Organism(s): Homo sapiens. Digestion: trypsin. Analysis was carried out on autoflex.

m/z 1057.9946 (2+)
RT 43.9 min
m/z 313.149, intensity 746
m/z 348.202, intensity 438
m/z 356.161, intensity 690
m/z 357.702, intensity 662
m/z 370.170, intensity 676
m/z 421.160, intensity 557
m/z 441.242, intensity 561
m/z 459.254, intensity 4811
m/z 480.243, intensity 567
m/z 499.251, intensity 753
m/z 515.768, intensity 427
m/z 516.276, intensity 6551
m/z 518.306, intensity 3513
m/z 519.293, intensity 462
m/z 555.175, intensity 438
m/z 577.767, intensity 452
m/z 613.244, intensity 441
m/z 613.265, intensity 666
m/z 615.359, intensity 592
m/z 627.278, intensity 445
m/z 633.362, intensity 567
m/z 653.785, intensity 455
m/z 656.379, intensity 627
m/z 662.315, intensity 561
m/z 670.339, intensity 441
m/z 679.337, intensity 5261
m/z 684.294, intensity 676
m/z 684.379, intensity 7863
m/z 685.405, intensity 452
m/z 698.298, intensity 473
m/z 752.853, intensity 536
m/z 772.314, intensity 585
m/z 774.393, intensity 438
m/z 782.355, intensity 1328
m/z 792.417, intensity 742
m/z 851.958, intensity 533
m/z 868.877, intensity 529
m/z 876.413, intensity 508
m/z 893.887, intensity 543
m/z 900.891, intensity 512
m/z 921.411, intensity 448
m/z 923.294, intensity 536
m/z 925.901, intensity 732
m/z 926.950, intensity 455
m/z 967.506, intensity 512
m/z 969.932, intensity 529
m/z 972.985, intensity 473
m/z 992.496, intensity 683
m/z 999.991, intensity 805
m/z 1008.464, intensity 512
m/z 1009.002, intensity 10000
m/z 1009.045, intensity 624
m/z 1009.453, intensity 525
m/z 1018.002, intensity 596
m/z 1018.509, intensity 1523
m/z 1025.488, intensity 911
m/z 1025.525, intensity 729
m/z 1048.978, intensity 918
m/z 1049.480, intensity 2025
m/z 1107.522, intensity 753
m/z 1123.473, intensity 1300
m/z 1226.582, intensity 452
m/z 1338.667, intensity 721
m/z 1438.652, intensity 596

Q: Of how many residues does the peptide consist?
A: Residues: 18.

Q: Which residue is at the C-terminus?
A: Lysine, K.

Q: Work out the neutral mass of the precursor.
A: It comes to 2113.975 Da, via (m/z − 1.00728) × 2.

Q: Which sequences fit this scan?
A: TFLRPS(ph)PEDEAIYGPNTK [99%]

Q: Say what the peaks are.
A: y4 (459.254), y5 (516.276), y6 (679.337), y7 (792.417), y9 (992.496), y10 (1107.522), b4 (518.306), b5 (615.359), b6 (782.355), b8 (1008.464), b9 (1123.473), y4-H2O (441.242), y5-NH3 (499.251), y6-NH3 (662.315), b6-H3PO4 (684.379), b9-H3PO4 (1025.488), b10-H3PO4++ (577.767), b12-H3PO4 (1338.667), b15-NH3++ (868.877), b16-NH3++ (925.901), p-H3PO4++ (1009.002), p-H2O++ (1048.978), p-NH3++ (1049.480), internal PNT (313.149), internal GPNT (370.170), internal RPS(ph) (421.160)

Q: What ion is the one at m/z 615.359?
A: The peak at m/z 615.359 belongs to b5, i.e. the first 5 residues (TFLRP), charge 1+.